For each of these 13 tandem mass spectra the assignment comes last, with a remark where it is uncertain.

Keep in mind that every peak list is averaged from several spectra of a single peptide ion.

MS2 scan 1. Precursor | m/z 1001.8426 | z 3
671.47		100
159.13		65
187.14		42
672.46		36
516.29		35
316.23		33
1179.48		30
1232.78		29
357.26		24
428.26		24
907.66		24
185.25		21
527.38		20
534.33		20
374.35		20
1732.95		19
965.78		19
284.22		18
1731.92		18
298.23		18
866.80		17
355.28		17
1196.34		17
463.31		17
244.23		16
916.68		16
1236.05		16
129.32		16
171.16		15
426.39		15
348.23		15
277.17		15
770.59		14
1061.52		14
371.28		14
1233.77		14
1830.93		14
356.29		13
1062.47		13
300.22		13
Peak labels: y3 +QVK (374.35) | y6 +PTV (671.47) | y7 +V (770.59) | y8 +H (907.66) | y15 (1731.92) | y15^2+ (866.80) | y16 +V (1830.93) | y17^2+ +V (965.78) | y22^2+ (1179.48) | y23^2+ +I (1236.05) | b2 +SV (187.14) | b3 +E (316.23) | b4 +F (463.31) | b5 +A (534.33) | y3-17 (357.26) | b3-18 (298.23) | b5-18 (516.29) | a2 (159.13) | y6 13C (672.46) | y15 13C (1732.95)
Assignment: SVEFAIGDALAVVTTDNFMDHVPTVQVK
Match confidence: 0.90
PTMs: none
Order not shown by the fragments: S1-V2, G7-A11, T14-D20, P23-V25, Q26-K28

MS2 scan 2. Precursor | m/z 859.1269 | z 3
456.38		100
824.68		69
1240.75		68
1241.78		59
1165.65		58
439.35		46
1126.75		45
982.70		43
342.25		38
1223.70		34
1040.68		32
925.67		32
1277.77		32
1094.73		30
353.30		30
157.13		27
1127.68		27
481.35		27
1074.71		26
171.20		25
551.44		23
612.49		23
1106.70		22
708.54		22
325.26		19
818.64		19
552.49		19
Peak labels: y4 (456.38) | y8 (824.68) | y9 +T (925.67) | y10 +G (982.70) | y12 +SG (1126.75) | y14 +GG (1240.75) | b11 (1165.65) | y1-18 (157.13) | y3-17 (342.25) | y4-17 (439.35) | y12 13C (1127.68) | y14 13C (1241.78)
Assignment: RYDSGM(+15.99)LVGAVGLGGSGGTALIAPALR
Match confidence: 0.90
PTMs: oxidation on M6
Order not shown by the fragments: R1-V11, G12-L13, S16-G17, A20-A23, P24-R27

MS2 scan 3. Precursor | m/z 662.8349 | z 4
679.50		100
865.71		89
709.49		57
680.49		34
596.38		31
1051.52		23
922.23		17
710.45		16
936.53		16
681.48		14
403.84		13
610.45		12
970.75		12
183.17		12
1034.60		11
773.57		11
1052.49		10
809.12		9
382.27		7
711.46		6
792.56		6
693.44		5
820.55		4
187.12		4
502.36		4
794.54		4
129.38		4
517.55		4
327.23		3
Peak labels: y5 (679.50) | y6 +D (794.54) | y14^2+ (865.71) | y15^2+ +L (922.23) | y16^2+ +P (970.75) | b5 (596.38) | b6 +L (709.49) | b7^2+ +P (403.84) | b9 +LD (1034.60) | a2 (187.12) | y5 13C (680.49) | b6 13C (710.45)
Assignment: VDMHLLPLDASEFTREDPFFLR
Match confidence: 0.90
PTMs: none
Order not shown by the fragments: V1-L5, A10-E16, P18-R22

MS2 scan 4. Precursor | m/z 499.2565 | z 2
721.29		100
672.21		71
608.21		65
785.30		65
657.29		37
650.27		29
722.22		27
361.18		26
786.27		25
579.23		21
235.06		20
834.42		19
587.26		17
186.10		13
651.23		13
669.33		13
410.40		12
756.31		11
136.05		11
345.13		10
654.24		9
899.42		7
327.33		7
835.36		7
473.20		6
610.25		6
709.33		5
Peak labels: y6 (672.21) | y7 +L (785.30) | b4 (473.20) | y6-18 (654.24) | y7 13C (786.27)
Assignment: VLLM(+15.99)SGM(+15.99)SK
Match confidence: 0.90
PTMs: oxidation on M4 and oxidation on M7
Order not shown by the fragments: V1-L2, S5-K9

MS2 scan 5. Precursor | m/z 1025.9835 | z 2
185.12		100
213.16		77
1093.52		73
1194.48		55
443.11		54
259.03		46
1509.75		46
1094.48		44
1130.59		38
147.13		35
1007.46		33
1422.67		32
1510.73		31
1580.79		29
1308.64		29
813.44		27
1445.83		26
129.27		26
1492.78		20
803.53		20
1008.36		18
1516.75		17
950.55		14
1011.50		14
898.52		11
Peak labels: y1 +K (147.13) | y9 (1093.52) | y10 +T (1194.48) | y11 +N (1308.64) | y12 +N (1422.67) | y13 +S (1509.75) | y14 +A (1580.79) | b2 +VL (213.16) | y13-17 (1492.78) | a2 (185.12) | y9 13C (1094.48) | y13 13C (1510.73)
Assignment: VLEEASNNTSEENQM(+15.99)LVK
Match confidence: 0.90
PTMs: oxidation on M15
Order not shown by the fragments: V1-L2, S10-V17

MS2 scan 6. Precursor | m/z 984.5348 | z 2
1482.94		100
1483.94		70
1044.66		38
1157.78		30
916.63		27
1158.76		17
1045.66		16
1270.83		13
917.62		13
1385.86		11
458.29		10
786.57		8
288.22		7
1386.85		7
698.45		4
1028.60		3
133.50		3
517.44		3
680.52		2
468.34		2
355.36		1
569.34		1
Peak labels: y2 +IR (288.22) | y8 (916.63) | y9 +Q (1044.66) | y10 +L (1157.78) | y11 +L (1270.83) | y12 +D (1385.86) | y13 +P (1482.94) | b6 (698.45) | b4-18 (468.34) | b6-18 (680.52) | a4 (458.29) | y8 13C (917.62) | y9 13C (1045.66) | y10 13C (1158.76) | y12 13C (1386.85) | y13 13C (1483.94)
Assignment: VAEWPDLLQMAVVDLIR
Match confidence: 0.90
PTMs: none
Order not shown by the fragments: V1-W4, M10-L15, I16-R17

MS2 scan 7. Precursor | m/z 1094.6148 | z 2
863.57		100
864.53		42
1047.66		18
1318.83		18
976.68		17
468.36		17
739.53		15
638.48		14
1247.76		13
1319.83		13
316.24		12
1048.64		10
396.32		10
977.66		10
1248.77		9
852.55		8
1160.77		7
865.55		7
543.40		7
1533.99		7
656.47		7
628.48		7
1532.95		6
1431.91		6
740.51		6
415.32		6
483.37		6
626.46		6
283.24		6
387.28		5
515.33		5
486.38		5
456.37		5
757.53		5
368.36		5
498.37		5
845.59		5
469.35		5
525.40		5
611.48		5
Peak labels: y8 (863.57) | y9 +I (976.68) | y10 +A (1047.66) | y11 +L (1160.77) | y12 +S (1247.76) | y13 +A (1318.83) | y14 +I (1431.91) | b3 +SDL (316.24) | b4 +V (415.32) | b5 +A (486.38) | b6 +G (543.40) | b7 +L (656.47) | b8 +T (757.53) | y8-18 (845.59) | b6-18 (525.40) | b8-18 (739.53) | b9-18 (852.55) | b16-17 (1533.99) | a4 (387.28) | a6 (515.33) | a7 (628.48) | y4 or b5-18 (468.36) | y6 or b7-18 (638.48) | y8 13C (864.53) | y9 13C (977.66) | y10 13C (1048.64) | y12 13C (1248.77) | y13 13C (1319.83)
Assignment: SDLVAGLTIASLAIPQGISYAK
Match confidence: 0.99
PTMs: none
Order not shown by the fragments: S1-L3, P15-K22

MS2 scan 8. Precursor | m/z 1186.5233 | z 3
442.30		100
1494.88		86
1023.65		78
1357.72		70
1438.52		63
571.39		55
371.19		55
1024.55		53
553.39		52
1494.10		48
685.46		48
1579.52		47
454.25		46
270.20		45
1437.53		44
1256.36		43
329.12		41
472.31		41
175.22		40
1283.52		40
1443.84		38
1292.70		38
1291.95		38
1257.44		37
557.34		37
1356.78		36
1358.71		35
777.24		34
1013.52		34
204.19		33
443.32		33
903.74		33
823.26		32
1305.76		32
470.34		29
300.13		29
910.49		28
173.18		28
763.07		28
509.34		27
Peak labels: y1 +R (175.22) | y3 +GP (329.12) | y4 +I (442.30) | y5 +D (557.34) | y6 +Q (685.46) | y9 +SNH (1023.65) | y12 +GLY (1356.78) | y13 +S (1443.84) | y24^2+ (1291.95) | y25^2+ +M (1357.72) | y27^2+ +LC(+57.02) (1494.10) | y29^2+ +AV (1579.52) | b3 +TPA (270.20) | b5 +MA (472.31) | b6 +V (571.39) | b5-18 (454.25) | b6-18 (553.39) | b27^2+ or y26^2+ (1437.53) | y4 13C (443.32) | y9 13C (1024.55)
Assignment: TPAMAVLC(+57.02)MAC(+57.02)SQGSDAFSQ(+0.98)SGLYSNHQDIGPR
Match confidence: 0.45
Could also be: TPAMAVLC(+57.02)MAC(+57.02)SQ(+0.98)GSDAFSQSGLYSNHQDIGPR, probability 0.35; TPAMAVLC(+57.02)MAC(+57.02)SQGSDAFSQSGLYSNHQ(+0.98)DIGPR, probability 0.10; TPAMAVLC(+57.02)MAC(+57.02)SQGSDAFSQSGLYSN(+0.98)HQDIGPR, probability 0.05
These differ only in where the modification sits.

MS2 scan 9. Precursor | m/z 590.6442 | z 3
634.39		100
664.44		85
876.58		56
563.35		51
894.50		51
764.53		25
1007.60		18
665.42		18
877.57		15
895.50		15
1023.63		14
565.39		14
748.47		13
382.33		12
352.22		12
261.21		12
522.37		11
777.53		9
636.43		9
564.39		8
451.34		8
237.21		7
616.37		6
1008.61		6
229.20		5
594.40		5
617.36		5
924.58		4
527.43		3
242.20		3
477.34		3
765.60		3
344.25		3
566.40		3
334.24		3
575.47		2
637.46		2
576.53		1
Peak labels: y5 (563.35) | y6 +A (634.39) | y8 +FL (894.50) | y9 +L (1007.60) | b2 +VH (237.21) | b3 +D (352.22) | b4 +V (451.34) | b5 +A (522.37) | b7 +AA (664.44) | b8^2+ +V (382.33) | b9 +L (876.58) | b10 +F (1023.63) | y2-17 (229.20) | y3-17 (344.25) | b3-18 (334.24) | b6-18 (575.47) | a6 (565.39) | a7 (636.43) | y5 13C (564.39) | b7 13C (665.42) | b9 13C (877.57) | y8 13C (895.50) | y9 13C (1008.61)
Assignment: VHDVAAAVLFLASDDAR
Match confidence: 0.99
PTMs: none
Order not shown by the fragments: V1-H2, S13-R17

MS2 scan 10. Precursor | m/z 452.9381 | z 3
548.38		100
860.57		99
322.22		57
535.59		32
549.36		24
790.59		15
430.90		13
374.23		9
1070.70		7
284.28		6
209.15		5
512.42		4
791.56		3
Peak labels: y2 +FR (322.22) | y4 +PE (548.38) | y7 +AIK (860.57) | y7^2+ (430.90) | y9-17 (1070.70) | y9-18^2+ (535.59) | y4 13C (549.36)
Assignment: VGIQVAIKPEFR
Match confidence: 0.90
PTMs: none
Order not shown by the fragments: V1-V5, A6-K8, P9-E10, F11-R12

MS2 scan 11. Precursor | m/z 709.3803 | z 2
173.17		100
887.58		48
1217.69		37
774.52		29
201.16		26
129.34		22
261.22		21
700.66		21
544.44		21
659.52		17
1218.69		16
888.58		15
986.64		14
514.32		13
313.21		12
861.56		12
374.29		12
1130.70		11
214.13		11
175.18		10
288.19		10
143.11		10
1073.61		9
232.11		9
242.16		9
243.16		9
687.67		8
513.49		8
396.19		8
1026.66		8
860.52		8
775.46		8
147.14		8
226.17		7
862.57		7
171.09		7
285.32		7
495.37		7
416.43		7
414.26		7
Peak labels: y1 +K (147.14) | y2 +N (261.22) | y3 +I (374.29) | y5 +GL (544.44) | y6 +D (659.52) | y7 +D (774.52) | y8 +I (887.58) | y9 +V (986.64) | y10 +S (1073.61) | y11 +G (1130.70) | y12 +S (1217.69) | b2 +SI (201.16) | b3 +S (288.19) | b5-18 (414.26) | b6-17 (514.32) | b11-18 (1026.66) | a2 (173.17) | parent-18^2+ (700.66) | y7 13C (775.46) | y8 13C (888.58) | y12 13C (1218.69)
Assignment: SISGSVIDDGLINK
Match confidence: 0.99
PTMs: none
Order not shown by the fragments: S1-I2, G10-L11

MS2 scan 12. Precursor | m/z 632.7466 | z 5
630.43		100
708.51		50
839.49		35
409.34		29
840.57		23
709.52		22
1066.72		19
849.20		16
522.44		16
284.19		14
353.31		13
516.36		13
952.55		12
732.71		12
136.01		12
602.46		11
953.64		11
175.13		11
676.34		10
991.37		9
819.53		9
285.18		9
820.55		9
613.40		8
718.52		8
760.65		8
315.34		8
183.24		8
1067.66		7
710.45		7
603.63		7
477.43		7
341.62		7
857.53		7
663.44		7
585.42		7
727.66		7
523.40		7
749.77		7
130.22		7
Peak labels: y1 +R (175.13) | y3 +PH (409.34) | y4 +L (522.44) | y6 +GE (708.51) | y7 +M (839.49) | y8 +L (952.55) | y9 +N (1066.72) | y13^2+ (732.71) | b3 +RPV (353.31) | b4 +Y (516.36) | b5 +N (630.43) | b6 +P (727.66) | b15^2+ (849.20) | b18^2+ +IGN (991.37) | b5-17 (613.40) | b11^2+ or a5 (602.46) | imm Y (136.01) | y4 13C (523.40) | y6 13C (709.52) | y7 13C (840.57) | y9 13C (1067.66)
Assignment: RPVYNPPPGPKPWPIIGNLNLMGELPHR
Match confidence: 0.99
PTMs: none
Order not shown by the fragments: R1-V3, P7-I15, I16-N18, G23-E24, P26-H27

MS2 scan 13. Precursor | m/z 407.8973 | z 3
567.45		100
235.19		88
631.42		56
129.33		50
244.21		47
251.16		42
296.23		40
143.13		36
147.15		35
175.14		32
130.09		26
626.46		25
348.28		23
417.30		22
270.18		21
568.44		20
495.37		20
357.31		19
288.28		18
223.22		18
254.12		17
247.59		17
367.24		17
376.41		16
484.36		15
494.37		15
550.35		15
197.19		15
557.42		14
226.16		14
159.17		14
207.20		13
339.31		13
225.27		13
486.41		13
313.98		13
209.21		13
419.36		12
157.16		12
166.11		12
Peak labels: y1 +K (147.15) | y2 +P (244.21) | y3 +L (357.31) | y4 +H (494.37) | y5^2+ +P (296.23) | b2 +RL (270.18) | b3 +M(+15.99) (417.30) | b3^2+ (209.21) | b5 +VD (631.42) | y2-18 (226.16) | y3-18 (339.31)
Assignment: RLM(+15.99)VDPHLPK
Match confidence: 0.99
PTMs: oxidation on M3
Order not shown by the fragments: R1-L2, V4-D5

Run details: Species of origin: Zea mays. These are HCD spectra. MS2 resolution: low (0.5 m/z tolerance).